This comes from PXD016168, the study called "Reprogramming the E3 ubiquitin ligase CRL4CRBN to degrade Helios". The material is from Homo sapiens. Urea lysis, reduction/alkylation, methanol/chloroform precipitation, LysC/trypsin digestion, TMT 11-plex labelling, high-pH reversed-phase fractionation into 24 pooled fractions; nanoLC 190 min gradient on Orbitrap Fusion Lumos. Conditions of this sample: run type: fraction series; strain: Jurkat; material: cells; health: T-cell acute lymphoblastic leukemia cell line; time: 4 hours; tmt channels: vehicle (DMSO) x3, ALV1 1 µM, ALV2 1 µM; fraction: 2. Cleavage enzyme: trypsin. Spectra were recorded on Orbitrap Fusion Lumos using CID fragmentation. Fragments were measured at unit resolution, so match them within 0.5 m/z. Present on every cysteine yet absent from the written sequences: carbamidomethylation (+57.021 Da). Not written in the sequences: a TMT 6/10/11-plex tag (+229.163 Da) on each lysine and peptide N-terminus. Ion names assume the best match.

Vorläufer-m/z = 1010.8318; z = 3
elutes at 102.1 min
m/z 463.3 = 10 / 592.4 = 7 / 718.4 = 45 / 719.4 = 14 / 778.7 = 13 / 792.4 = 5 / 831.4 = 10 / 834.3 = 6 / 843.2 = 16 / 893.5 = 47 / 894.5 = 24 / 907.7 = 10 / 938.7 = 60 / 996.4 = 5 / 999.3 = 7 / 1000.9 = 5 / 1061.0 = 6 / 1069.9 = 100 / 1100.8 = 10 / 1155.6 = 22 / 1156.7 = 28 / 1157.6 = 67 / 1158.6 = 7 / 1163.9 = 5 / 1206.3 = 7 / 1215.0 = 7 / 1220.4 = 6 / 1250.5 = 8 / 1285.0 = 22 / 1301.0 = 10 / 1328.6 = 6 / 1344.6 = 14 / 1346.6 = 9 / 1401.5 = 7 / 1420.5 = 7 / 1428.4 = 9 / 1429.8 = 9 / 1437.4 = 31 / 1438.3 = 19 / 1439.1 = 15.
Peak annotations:
- y2 +SK, 463.3
- y3 +E, 592.4
- y5 +SI, 792.4
- y6 +T, 893.5
- y8 +FD, 1155.6
- y11^2+ +RED, 778.7
- y12^2+ +E, 843.2
- y13^2+ +E, 907.7
- y15^2+ +GE, 1000.9
- y17^2+ +SI, 1100.8
- y19^2+ +DI, 1215.0
- y21^2+ +TA, 1301.0
- y22^2+ +S, 1344.6
- b5, 718.4
- b6 +I, 831.4
- b11, 1346.6
- b15^2+, 938.7
- b17^2+ +FD, 1069.9
- b20^2+ +TSI, 1220.4
- b21^2+ +E, 1285.0
- b5 isotope, 719.4
- y6 isotope, 894.5
Peptide: NSTADISIGEEEREDFDTSIESK
Probability correct: 99%
Alternative assignments: none found
Modifications: only the fixed ones; Molecular formula: C121[13C]8H206N30[15N]2O51; Calculated mass: 3029.4719 Da; Precursor error: +0.6 ppm; Share of listed intensity explained: 65%; Backbone bonds with an ion: 14 of 22; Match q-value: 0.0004; Precursor neutral mass: 3029.474 Da; Residues whose order the peaks leave open: T3-A4, S7-I8, G9-E10, R13-D15, F16-D17, S19-I20, S22-K23